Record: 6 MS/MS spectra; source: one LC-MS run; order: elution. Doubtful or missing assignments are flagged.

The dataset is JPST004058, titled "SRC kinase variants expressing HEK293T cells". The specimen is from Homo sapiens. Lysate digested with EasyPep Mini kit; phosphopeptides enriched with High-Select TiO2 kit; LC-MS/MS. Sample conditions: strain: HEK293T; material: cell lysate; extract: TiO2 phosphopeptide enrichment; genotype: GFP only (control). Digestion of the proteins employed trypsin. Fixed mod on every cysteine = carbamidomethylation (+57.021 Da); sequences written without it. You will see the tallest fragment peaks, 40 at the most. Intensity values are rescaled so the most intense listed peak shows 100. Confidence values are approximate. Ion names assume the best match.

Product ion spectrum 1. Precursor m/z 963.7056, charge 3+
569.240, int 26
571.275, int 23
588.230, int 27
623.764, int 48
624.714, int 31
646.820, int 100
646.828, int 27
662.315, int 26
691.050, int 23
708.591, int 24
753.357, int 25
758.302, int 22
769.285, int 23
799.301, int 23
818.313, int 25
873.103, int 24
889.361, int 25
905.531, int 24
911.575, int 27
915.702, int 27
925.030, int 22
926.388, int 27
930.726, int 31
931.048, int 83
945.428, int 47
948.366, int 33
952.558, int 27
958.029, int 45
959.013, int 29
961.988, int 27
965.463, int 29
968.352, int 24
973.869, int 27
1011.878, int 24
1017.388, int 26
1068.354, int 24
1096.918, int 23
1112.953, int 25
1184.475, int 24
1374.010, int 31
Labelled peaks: b8 = 588.230; b12-H2O = 926.388; prec-H3PO4+++ = 931.048; prec-NH3+++ = 958.029
Best candidate: GSGGGQGSNGQGSSSHSSGGNQCS[Phospho]GEGQGSR
Match confidence: 30%
Alternative assignments: GSGGGQGSNGQGSSSHSSGGNQCSGEGQGS[Phospho]R, probability 25%; anything else, probability 45%
The site of the modification is ambiguous.
Neutral mass: 2888.095 Da

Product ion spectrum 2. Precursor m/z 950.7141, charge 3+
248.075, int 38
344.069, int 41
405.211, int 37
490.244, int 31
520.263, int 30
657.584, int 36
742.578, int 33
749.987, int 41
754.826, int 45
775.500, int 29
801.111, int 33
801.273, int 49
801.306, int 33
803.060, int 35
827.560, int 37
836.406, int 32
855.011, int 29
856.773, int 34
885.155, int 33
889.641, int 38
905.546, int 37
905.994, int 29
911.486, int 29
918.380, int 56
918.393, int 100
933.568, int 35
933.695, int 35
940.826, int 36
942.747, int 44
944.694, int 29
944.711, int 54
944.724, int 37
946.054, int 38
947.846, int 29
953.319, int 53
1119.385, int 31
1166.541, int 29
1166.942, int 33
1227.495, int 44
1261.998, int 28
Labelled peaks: y3 +TER = 405.211; y10 = 1119.385; y25-H3PO4++ = 1261.998; b12-NH3++ = 520.263; prec-H2O+++ = 944.711
Best candidate: TKSPPASSAASADQHS[Phospho]QS[Phospho]GSSSDNTER
Match confidence: 10%
Alternative assignments: TKSPPASSAASADQHS[Phospho]QSGS[Phospho]SSDNTER, probability 10%; TKSPPASSAASADQHS[Phospho]QSGSS[Phospho]SDNTER, probability 5%; TKSPPASSAASADQHS[Phospho]QSGSSS[Phospho]DNTER, probability 5%; anything else, probability 70%
The site of the modification is ambiguous.
Neutral mass: 2849.120 Da

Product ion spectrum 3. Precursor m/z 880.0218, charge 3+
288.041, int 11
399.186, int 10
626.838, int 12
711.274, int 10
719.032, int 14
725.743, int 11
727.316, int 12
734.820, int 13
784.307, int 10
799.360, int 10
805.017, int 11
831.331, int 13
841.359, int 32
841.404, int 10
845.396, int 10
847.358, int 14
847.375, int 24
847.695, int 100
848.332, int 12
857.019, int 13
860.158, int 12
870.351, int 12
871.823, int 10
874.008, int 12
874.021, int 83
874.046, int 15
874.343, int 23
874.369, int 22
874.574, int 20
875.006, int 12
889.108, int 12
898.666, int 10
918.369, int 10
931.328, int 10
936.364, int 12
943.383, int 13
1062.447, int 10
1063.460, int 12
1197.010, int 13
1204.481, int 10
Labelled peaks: y8 = 943.383; y20++ = 1204.481; b13++ = 784.307; b14++ +K = 848.332; y8-H3PO4 = 845.396; y18-H3PO4++ = 1062.447; b4-H2O = 399.186; b14-H3PO4++ = 799.360; b16-H3PO4++ = 918.369; prec-H3PO4+++ = 847.358; prec-H2O+++ = 874.021; prec-NH3+++ = 874.343
Best candidate: ETSVS[Phospho]KEDTDHEEKAS[Phospho]NEDVTK
Match confidence: 35%
Alternative assignments: ETSVSKEDT[Phospho]DHEEKAS[Phospho]NEDVTK, probability 10%; ETSVS[Phospho]KEDTDHEEKASNEDVT[Phospho]K, probability 10%; anything else, probability 45%
The site of the modification is ambiguous.
Neutral mass: 2637.044 Da

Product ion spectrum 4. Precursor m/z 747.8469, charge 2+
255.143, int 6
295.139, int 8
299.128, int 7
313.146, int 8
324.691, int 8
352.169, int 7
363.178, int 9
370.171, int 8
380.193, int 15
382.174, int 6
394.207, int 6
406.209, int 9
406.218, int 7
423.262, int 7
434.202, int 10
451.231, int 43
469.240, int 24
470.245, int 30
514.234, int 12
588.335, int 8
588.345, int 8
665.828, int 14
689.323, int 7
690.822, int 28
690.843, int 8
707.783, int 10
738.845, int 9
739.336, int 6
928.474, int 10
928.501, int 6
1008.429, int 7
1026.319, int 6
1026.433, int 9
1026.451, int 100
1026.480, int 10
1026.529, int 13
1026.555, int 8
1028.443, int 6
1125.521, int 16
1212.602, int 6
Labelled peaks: y6 = 588.335; y10 = 1026.451; y11 +V = 1125.521; y14++ +PAS = 690.822; b5 = 370.171; b6 +V = 469.240; y10-H3PO4 = 928.474; y10-H2O = 1008.429; b6-H2O = 451.231; prec-H2O++ = 738.845; prec-NH3++ = 739.336
Best candidate: GGPASVPSSS[Phospho]PGTSVK
Match confidence: 60%
Alternative assignments: GGPASVPSS[Phospho]SPGTSVK, probability 20%; GGPASVPS[Phospho]SSPGTSVK, probability 5%
The site of the modification is ambiguous.
Neutral mass: 1493.679 Da

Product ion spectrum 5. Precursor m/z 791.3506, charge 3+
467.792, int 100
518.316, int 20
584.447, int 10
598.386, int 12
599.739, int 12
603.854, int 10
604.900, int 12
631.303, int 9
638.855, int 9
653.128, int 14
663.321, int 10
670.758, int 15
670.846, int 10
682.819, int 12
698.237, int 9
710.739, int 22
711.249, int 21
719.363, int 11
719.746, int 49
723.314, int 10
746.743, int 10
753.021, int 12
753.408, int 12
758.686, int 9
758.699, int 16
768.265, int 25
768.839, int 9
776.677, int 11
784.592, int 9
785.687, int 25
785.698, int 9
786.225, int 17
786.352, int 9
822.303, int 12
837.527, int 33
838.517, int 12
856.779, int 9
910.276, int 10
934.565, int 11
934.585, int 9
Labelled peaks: y5 = 598.386; y8 +PAA = 837.527; y9 +P = 934.565; y9++ = 467.792; y10++ +T = 518.316; b11++ = 719.746; b12++ +P = 768.265; b11-H3PO4++ = 670.758; b11-H2O++ = 710.739; prec-H3PO4+++ = 758.699; prec-NH3+++ = 785.687
Best candidate: KRESES[Phospho]ES[Phospho]DETPPAAPQLIK
Match confidence: 20%
Alternative assignments: KRES[Phospho]ESES[Phospho]DETPPAAPQLIK, probability 20%; KRES[Phospho]ES[Phospho]ESDETPPAAPQLIK, probability 15%; anything else, probability 45%
The site of the modification is ambiguous.
Neutral mass: 2371.030 Da

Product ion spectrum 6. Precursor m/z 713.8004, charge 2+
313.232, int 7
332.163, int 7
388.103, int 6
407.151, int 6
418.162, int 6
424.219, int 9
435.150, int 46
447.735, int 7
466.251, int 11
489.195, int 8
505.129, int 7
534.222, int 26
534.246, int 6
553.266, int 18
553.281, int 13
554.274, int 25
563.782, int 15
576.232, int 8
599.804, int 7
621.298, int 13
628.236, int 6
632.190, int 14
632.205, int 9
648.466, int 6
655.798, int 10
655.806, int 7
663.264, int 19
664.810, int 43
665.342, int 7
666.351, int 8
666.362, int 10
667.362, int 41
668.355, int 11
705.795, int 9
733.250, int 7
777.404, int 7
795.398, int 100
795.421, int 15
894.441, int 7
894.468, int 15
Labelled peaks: y4 = 553.266; y5 +L = 666.362; y6 +E = 795.398; y7 +V = 894.468; y7++ = 447.735; b5 = 632.190; y6-H2O = 777.404; y9-H3PO4++ = 563.782; y10-H3PO4++ = 621.298; b4-H3PO4 = 435.150; b5-H3PO4 = 534.222; b6-H3PO4 = 663.264; prec-H3PO4++ = 664.810
Best candidate: SDS[Phospho]YVELSQYR
Match confidence: 90%
Alternative assignments: S[Phospho]DSYVELSQYR, probability 10%
The site of the modification is ambiguous.
PTMs: phosphorylation on S3
Precursor mass error: +3.4 ppm
Neutral mass: 1425.586 Da